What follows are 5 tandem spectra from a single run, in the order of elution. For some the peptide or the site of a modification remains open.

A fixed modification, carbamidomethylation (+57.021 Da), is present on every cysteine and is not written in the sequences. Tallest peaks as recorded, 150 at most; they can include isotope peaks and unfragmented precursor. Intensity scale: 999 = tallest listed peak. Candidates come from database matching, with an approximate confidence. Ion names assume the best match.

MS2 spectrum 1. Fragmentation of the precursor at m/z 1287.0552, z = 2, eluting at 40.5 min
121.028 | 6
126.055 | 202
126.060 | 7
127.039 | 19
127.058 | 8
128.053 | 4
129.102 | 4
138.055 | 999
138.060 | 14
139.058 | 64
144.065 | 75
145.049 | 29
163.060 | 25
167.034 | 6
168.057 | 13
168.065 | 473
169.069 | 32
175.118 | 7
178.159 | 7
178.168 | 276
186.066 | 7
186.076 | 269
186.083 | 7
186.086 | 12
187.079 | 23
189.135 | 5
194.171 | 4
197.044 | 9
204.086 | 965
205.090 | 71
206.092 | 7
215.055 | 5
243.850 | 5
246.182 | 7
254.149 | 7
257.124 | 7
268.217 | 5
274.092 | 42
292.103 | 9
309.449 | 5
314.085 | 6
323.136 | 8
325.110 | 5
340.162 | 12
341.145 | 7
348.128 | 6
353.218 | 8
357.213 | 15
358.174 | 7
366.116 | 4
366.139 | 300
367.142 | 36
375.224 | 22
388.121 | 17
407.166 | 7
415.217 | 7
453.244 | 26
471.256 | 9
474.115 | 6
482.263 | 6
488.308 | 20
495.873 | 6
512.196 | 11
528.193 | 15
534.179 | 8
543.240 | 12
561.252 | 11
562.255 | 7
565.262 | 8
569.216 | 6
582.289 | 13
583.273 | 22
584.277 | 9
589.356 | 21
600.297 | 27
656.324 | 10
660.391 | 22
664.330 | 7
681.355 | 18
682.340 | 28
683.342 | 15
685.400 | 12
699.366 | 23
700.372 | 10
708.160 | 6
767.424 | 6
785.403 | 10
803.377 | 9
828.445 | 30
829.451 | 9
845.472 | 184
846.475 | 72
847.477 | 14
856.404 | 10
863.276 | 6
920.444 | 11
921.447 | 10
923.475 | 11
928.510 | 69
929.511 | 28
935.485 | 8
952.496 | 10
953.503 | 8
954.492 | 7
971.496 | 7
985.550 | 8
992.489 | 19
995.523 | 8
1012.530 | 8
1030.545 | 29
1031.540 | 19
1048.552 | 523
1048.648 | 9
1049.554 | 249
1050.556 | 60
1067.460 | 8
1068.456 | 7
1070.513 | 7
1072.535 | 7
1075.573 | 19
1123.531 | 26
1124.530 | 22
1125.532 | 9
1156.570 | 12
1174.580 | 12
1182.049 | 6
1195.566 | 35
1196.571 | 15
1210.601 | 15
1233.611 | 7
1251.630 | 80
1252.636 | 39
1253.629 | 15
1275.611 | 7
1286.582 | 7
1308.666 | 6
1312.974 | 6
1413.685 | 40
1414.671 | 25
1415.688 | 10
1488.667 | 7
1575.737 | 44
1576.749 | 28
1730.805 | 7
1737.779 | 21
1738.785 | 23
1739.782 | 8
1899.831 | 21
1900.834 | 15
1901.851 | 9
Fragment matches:
y1-H2O: 129.10
HexNAc fragment: 138.06
HexNAc fragment iso1: 139.06
HexNAc fragment: 144.07
HexNAc-2H2O: 168.07
HexNAc-2H2O iso1: 169.07
HexNAc-H2O: 186.08
b2: 186.09
HexNAc-H2O iso1: 187.08
HexNAc: 204.09
HexNAc iso1: 205.09
HexNAc iso2: 206.09
b4-H2O: 340.16
y3-H2O: 357.21
HexHexNAc: 366.14
HexHexNAc iso1: 367.14
y3: 375.22
ATIE internal: 415.22
b5-H2O: 453.24
y4: 488.31
HexHexNAcFuc: 512.20
Hex2HexNAc: 528.19
b6-H2O: 582.29
b6-NH3: 583.27
b6-NH3 iso1: 584.28
y5: 589.36
b6: 600.30
y6: 660.39
b7-H2O: 681.36
b7-NH3: 682.34
b7-NH3 iso1: 683.34
b7: 699.37
b7 iso1: 700.37
Y0: 845.47
Y0 iso1: 846.48
Y0 iso2: 847.48
Y1: 1048.55
Y1 iso1: 1049.55
Y1 iso2: 1050.56
Y2: 1251.63
Y2 iso1: 1252.64
Y2 iso2: 1253.63
Y3: 1413.69
Y4: 1575.74
Y4 iso1: 1576.75
Y5: 1737.78
Y5 iso1: 1738.79
Y5 iso2: 1739.78
Peptide: AN(HexNAc3Hex6Fuc1)ATIEVK 90%
Modified residues: an N-glycan of composition HexNAc3Hex6Fuc1 on N2
Chemical formula: C102H173N13O62
Measured neutral mass: 2572.096 Da

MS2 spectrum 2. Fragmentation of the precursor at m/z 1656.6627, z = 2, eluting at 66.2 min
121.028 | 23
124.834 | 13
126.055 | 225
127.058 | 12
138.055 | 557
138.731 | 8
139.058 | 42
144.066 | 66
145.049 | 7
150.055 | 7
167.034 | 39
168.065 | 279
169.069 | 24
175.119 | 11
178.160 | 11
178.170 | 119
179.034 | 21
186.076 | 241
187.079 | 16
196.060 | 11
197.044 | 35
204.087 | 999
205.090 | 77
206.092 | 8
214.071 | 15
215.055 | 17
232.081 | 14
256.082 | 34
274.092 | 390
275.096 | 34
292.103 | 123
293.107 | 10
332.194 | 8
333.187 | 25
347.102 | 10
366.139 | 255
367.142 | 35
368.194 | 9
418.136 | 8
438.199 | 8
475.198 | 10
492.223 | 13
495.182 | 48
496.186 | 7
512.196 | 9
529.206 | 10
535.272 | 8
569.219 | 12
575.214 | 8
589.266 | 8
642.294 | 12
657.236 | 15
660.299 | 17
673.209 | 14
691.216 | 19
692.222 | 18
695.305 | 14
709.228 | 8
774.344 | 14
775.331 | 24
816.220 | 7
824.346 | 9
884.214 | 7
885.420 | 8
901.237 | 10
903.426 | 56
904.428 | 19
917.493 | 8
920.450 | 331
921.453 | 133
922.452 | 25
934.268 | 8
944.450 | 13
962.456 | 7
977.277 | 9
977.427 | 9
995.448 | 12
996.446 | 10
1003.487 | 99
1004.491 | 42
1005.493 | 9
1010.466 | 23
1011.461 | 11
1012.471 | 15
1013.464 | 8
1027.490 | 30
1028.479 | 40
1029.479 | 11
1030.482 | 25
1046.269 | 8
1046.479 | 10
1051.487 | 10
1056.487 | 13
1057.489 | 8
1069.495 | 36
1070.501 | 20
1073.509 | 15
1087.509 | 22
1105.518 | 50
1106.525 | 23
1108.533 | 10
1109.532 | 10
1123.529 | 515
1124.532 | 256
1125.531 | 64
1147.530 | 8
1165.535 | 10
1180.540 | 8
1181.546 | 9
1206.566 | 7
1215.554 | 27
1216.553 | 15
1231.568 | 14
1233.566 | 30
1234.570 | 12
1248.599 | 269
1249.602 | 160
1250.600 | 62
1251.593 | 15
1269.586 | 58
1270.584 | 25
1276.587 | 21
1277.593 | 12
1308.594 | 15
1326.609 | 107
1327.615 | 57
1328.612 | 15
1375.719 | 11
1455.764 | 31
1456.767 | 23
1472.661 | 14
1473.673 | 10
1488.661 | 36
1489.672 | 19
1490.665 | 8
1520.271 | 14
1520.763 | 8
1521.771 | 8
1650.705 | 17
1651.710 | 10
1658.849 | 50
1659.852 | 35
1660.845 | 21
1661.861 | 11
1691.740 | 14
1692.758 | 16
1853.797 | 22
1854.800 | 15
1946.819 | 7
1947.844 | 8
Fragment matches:
HexNAc fragment: 138.06
HexNAc fragment iso1: 139.06
HexNAc fragment: 144.07
HexNAc-2H2O: 168.07
HexNAc-2H2O iso1: 169.07
HexNAc-H2O: 186.08
HexNAc-H2O iso1: 187.08
HexNAc: 204.09
HexNAc iso1: 205.09
HexNAc iso2: 206.09
NeuAc-H2O: 274.09
NeuAc-H2O iso1: 275.10
NeuAc: 292.10
NeuAc iso1: 293.11
HexHexNAc: 366.14
HexHexNAc iso1: 367.14
y4: 492.22
b6-H2O: 642.29
HexHexNAcNeuAc: 657.24
b6: 660.30
b7: 774.34
Y0: 920.45
Y0 iso1: 921.45
Y0 iso2: 922.45
Y1: 1123.53
Y1 iso1: 1124.53
Y1 iso2: 1125.53
Y1+Fuc: 1269.59
Y1+Fuc iso1: 1270.58
Y2: 1326.61
Y2 iso1: 1327.62
Y2 iso2: 1328.61
Y2+Fuc: 1472.66
Y2+Fuc iso1: 1473.67
Y3: 1488.66
Y3 iso1: 1489.67
Y3 iso2: 1490.67
Y4: 1650.71
Y4 iso1: 1651.71
Peptide: LSVECAN(HexNAc5Hex4Fuc1NeuAc2)K 90%
Modified residues: an N-glycan of composition HexNAc5Hex4Fuc1NeuAc2 on N7
Chemical formula: C129H214N18O79S
From protein: Synaptophysin (Syp, Q62277)
Species: Mus musculus
Measured neutral mass: 3311.311 Da

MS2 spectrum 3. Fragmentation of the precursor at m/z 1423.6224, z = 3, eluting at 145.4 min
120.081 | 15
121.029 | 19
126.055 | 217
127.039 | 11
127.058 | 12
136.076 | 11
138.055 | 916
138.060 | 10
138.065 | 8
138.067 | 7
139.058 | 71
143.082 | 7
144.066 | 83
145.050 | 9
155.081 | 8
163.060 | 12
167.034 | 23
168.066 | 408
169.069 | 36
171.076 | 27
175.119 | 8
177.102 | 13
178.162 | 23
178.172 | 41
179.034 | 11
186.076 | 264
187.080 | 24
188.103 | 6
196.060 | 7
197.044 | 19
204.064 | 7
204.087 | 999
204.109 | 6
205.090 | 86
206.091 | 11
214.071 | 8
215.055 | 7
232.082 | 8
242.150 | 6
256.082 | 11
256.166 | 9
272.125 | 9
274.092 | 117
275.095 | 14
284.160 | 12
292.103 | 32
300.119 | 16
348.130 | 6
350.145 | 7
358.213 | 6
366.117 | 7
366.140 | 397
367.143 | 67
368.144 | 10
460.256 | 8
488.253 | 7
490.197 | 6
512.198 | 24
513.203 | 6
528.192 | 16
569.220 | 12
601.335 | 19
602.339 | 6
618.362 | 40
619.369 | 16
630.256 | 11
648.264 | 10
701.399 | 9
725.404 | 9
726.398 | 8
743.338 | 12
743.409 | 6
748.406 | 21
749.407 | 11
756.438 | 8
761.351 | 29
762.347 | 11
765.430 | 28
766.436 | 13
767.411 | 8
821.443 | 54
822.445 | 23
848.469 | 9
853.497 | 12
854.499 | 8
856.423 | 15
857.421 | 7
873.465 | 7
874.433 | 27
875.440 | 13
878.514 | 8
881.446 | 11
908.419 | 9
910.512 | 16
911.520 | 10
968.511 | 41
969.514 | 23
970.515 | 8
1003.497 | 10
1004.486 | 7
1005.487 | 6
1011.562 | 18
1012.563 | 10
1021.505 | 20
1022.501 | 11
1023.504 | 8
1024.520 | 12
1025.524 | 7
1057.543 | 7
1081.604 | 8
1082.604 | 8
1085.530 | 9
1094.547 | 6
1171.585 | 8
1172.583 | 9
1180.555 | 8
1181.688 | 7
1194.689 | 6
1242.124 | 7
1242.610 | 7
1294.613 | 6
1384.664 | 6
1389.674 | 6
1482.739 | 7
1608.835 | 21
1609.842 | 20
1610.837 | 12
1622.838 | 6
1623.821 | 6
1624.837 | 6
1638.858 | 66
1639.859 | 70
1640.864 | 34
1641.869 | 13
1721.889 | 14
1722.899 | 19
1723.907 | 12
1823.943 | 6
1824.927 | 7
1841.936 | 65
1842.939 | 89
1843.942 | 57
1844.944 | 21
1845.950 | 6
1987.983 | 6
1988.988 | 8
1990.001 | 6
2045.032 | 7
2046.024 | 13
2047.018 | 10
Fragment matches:
imm F: 120.08
HexNAc fragment: 138.06
HexNAc fragment: 144.07
HexNAc-2H2O: 168.07
HexNAc-2H2O iso1: 169.07
HexNAc-H2O: 186.08
HexNAc-H2O iso1: 187.08
HexNAc: 204.09
HexNAc iso1: 205.09
HexNAc iso2: 206.09
IFP internal: 358.21
HexHexNAc: 366.14
HexHexNAc iso1: 367.14
HexHexNAc iso2: 368.14
HexHexNAcFuc: 512.20
HexHexNAcFuc iso1: 513.20
Hex2HexNAc: 528.19
y5-NH3: 601.34
y5-NH3 iso1: 602.34
y5: 618.36
y5 iso1: 619.37
b6-H2O: 630.26
b7-H2O: 743.34
y6-NH3: 748.41
y6-NH3 iso1: 749.41
b7: 761.35
y6: 765.43
y6 iso1: 766.44
b8-H2O: 856.42
b8-H2O iso1: 857.42
b8: 874.43
b8 iso1: 875.44
b9: 1021.51
b9 iso1: 1022.50
b9 iso2: 1023.50
Y0: 1638.86
Y0 iso1: 1639.86
Y0 iso2: 1640.86
Y0 iso3: 1641.87
Y1: 1841.94
Y1 iso1: 1842.94
Y1 iso2: 1843.94
Y1 iso3: 1844.94
Peptide: MTQESALIFPFLNK carrying about 2629 Da of N-glycan of unsettled composition, taking the precursor as the M+1 isotope peak 90%
Measured neutral mass: 4267.845 Da

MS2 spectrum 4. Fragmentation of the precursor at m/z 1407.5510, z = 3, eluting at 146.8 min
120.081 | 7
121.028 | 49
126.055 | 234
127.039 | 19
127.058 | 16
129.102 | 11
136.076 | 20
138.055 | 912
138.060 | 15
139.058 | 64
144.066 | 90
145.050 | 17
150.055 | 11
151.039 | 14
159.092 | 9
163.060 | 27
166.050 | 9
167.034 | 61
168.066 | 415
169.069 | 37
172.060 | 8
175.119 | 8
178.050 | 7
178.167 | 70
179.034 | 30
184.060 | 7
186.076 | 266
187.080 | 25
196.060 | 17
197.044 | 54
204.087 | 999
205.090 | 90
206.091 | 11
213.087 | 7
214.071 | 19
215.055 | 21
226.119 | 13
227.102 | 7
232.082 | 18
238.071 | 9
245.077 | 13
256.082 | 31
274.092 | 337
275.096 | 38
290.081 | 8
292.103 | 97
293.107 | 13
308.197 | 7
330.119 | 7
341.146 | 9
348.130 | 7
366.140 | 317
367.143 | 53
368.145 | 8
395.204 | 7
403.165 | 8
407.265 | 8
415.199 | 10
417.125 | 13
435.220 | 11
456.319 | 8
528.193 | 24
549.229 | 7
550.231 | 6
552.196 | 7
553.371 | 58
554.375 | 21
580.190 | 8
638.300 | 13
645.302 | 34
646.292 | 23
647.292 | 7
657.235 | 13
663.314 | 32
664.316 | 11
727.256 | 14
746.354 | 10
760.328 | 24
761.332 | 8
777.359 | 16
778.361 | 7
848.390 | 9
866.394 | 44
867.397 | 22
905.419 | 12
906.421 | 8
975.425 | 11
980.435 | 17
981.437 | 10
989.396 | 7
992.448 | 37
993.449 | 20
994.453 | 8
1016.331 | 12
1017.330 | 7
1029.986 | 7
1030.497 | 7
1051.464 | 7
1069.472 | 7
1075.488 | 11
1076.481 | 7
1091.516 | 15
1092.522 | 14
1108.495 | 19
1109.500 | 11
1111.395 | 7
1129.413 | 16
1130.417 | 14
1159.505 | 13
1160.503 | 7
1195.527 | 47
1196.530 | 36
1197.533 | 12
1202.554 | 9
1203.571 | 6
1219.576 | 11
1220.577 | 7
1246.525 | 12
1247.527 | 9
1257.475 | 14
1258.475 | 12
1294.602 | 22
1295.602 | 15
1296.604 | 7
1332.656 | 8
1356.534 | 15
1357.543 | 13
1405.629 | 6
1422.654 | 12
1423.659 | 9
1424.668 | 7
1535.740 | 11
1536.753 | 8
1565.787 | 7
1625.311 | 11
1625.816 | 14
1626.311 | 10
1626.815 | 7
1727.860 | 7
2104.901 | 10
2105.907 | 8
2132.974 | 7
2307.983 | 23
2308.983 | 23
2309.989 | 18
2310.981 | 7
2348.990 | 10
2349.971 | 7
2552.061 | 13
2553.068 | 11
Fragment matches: -
Peptide: not identified
Measured neutral mass: 4219.631 Da

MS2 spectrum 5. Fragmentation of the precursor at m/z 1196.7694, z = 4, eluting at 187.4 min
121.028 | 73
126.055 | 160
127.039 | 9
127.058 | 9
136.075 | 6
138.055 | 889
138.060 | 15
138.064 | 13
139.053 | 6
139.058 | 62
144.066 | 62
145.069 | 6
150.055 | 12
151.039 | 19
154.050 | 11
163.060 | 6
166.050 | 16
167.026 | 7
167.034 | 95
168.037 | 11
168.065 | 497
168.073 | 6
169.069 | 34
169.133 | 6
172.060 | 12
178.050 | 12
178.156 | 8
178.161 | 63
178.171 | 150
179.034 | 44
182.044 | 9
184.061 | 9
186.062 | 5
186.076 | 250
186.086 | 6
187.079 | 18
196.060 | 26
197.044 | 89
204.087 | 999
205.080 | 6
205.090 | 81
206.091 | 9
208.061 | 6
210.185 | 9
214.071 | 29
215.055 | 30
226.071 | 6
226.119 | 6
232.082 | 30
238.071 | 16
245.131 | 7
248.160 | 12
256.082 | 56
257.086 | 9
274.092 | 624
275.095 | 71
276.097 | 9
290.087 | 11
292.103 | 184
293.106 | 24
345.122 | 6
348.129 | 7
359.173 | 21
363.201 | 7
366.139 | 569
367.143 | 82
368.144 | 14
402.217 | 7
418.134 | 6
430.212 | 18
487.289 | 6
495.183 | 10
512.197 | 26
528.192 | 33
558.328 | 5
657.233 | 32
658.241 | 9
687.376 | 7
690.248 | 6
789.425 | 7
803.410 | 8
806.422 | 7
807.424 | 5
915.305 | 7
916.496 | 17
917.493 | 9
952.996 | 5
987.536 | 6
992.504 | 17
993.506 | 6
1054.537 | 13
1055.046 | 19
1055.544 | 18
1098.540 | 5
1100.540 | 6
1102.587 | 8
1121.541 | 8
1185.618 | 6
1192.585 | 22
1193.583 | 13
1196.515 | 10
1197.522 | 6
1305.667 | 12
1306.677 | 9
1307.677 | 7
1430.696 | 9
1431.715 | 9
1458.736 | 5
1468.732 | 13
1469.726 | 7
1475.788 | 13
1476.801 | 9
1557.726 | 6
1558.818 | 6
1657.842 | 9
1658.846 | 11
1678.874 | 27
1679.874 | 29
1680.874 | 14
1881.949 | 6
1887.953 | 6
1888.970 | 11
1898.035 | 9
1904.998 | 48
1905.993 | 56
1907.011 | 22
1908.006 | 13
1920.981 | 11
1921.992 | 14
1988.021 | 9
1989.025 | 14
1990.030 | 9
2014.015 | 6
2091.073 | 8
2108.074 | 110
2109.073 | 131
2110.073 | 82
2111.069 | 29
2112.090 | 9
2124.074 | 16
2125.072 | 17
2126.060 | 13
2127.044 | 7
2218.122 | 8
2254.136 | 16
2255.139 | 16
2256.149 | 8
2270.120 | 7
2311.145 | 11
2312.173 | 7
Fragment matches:
HexNAc fragment: 138.06
HexNAc fragment: 144.07
HexNAc fragment iso1: 145.07
HexNAc-2H2O: 168.07
HexNAc-2H2O iso1: 169.07
HexNAc-H2O: 186.08
NA internal: 186.09
HexNAc-H2O iso1: 187.08
HexNAc: 204.09
HexNAc iso1: 205.09
HexNAc iso2: 206.09
y2: 248.16
NeuAc-H2O: 274.09
NeuAc-H2O iso1: 275.10
NeuAc-H2O iso2: 276.10
NeuAc: 292.10
NeuAc iso1: 293.11
b3: 359.17
HexHexNAc: 366.14
HexHexNAc iso1: 367.14
HexHexNAc iso2: 368.14
a4: 402.22
b4: 430.21
PLYL internal: 487.29
HexHexNAcFuc: 512.20
Hex2HexNAc: 528.19
PLYLA internal: 558.33
HexHexNAcNeuAc: 657.23
HexHexNAcNeuAc iso1: 658.24
PLYLAE internal: 687.38
b8: 916.50
b8 iso1: 917.49
Y1++: 1054.54
Y1++ iso1: 1055.05
Y1++ iso2: 1055.54
y12: 1475.79
y12 iso1: 1476.80
Y0: 1905.00
Y0 iso1: 1905.99
Y0 iso2: 1907.01
Y0 iso3: 1908.01
Y1: 2108.07
Y1 iso1: 2109.07
Y1 iso2: 2110.07
Y1 iso3: 2111.07
Y1+Fuc: 2254.14
Y1+Fuc iso1: 2255.14
Y1+Fuc iso2: 2256.15
Y2: 2311.15
Peptide: LMNAPLYLAEWQNITK carrying about 2879 Da of N-glycan of unsettled composition 90%
Measured neutral mass: 4783.048 Da

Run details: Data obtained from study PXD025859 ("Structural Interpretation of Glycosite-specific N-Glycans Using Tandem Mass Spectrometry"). Enzyme used for proteolysis: trypsin. The fragmentation method was HCD, and the measurements were made on Orbitrap Fusion Lumos.